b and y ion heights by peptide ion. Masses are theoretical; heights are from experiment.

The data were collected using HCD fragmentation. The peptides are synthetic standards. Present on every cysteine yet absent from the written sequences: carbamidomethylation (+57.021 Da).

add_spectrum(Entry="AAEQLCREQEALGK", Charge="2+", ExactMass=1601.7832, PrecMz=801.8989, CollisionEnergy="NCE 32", mz=[204.134,1286.579,1399.663,1215.542,317.218,608.275,388.255,147.113,1456.685,1090.531,543.753,643.793,730.862,1086.500,143.081,958.441,666.340,1203.615,400.183,272.124,517.298,829.398,513.267,766.380,1331.674,645.357,479.724,602.311,673.297,1460.716,700.335], rel_int=[1.000,0.540,0.500,0.460,0.420,0.400,0.310,0.250,0.200,0.180,0.170,0.160,0.160,0.160,0.150,0.150,0.140,0.140,0.130,0.110,0.090,0.090,0.080,0.080,0.050,0.040,0.030,0.030,0.030,0.030,0.010], label=["y2","b11","b12","b10","y3","b10^2","y4","y1","b13","y9","b9^2","b11^2","y12^2","b9","b2","b8","y11^2","y10","b4","b3","y5","b7","b5","y13^2","y11","y6","b8^2","y10^2","b6","y12","b12^2"])

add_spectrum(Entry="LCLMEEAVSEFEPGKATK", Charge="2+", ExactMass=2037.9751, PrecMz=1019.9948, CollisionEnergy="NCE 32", mz=[601.367,1093.552,274.122,387.206,1192.621,1263.658,1392.701,1521.743,877.478,1652.784,1006.520,319.198,730.409,1765.868,147.113,248.160,776.332,847.369,963.453,447.293,518.247,647.289,883.438,946.437,1438.623], rel_int=[1.000,0.520,0.510,0.350,0.260,0.220,0.190,0.170,0.160,0.140,0.120,0.100,0.090,0.070,0.040,0.040,0.040,0.040,0.040,0.030,0.030,0.030,0.030,0.030,0.030], label=["y6","y10","b2","b3","y11","y12","y13","y14","y8","y15","y9","y3","y7","y16","y1","y2","b6","b7","y17^2","y4","b4","b5","y16^2","b8","b12"])

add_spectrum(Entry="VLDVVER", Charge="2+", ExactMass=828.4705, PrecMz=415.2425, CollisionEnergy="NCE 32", mz=[617.325,502.298,730.409,175.119,403.230,213.160,328.187,304.162], rel_int=[1.000,0.310,0.280,0.180,0.120,0.110,0.070,0.040], label=["y5","y4","y6","y1","y3","b2","b3","y2"])

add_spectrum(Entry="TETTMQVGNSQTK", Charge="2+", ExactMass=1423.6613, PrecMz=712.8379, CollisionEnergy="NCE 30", mz=[634.315,733.384,231.098,992.483,861.442,1194.578,1093.531,332.145,463.251,248.160,577.294,433.193,147.113,376.219,791.360,496.745,564.233,597.793,692.292], rel_int=[1.000,0.620,0.590,0.490,0.470,0.410,0.360,0.140,0.110,0.100,0.100,0.060,0.050,0.050,0.050,0.020,0.020,0.020,0.020], label=["y6","y7","b2","y9","y8","y11","y10","b3","y4","y2","y5","b4","y1","y3","b7","y9^2","b5","y11^2","b6"])

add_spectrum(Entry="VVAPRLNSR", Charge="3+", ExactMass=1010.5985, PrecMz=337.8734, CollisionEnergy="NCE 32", mz=[407.238,456.772,371.720,489.278,175.119,199.144,376.194,262.151,323.193], rel_int=[1.000,0.730,0.250,0.150,0.090,0.060,0.040,0.020,0.020], label=["y7^2","y8^2","y6^2","y4","y1","b2","y3","y2","y5^2"])

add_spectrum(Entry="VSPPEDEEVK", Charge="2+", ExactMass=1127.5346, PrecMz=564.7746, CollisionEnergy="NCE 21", mz=[471.724,942.441,187.108,515.240,845.389], rel_int=[1.000,0.060,0.040,0.040,0.030], label=["y8^2","y8","b2","y9^2","y7"])

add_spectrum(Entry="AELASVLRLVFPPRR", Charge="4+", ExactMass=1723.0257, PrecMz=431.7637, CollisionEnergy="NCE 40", mz=[175.119,201.087,470.961,697.414,525.326,263.166,447.282,705.938,670.420,428.273,508.656,336.701,672.394,442.777,577.369,418.272,626.904,314.171,385.249,214.640,386.235,771.462,884.547,331.220,520.827,551.670], rel_int=[1.000,0.630,0.540,0.340,0.320,0.300,0.290,0.270,0.230,0.210,0.210,0.120,0.090,0.080,0.070,0.060,0.050,0.040,0.040,0.030,0.030,0.030,0.030,0.020,0.020,0.010], label=["y1","b2","y12^3","b13^2","y4","y4^2","y11^3","y12^2","y11^2","y3","y13^3","y5^2","y5","y7^2","y9^2","y10^3","y10^2","b3","y9^3","y3^2","y6^2","y6","y7","y2","y8^2","y14^3"])

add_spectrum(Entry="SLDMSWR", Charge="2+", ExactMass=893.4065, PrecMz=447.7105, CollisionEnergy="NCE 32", mz=[694.298,579.271,448.230,201.123,175.119,316.150,361.198,807.382], rel_int=[1.000,0.360,0.180,0.170,0.110,0.090,0.040,0.020], label=["y5","y4","y3","b2","y1","b3","y2","y6"])

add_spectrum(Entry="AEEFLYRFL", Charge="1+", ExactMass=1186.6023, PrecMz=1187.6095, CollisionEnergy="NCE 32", mz=[987.530,858.487,909.446,477.198,330.130,590.282,201.087,1056.515,435.271,753.345,598.335,279.170,711.419], rel_int=[1.000,0.947,0.754,0.702,0.667,0.456,0.298,0.228,0.211,0.193,0.158,0.140,0.105], label=["y7","y6","b7","b4","b3","b5","b2","b8","y3","b6","y4","y2","y5"])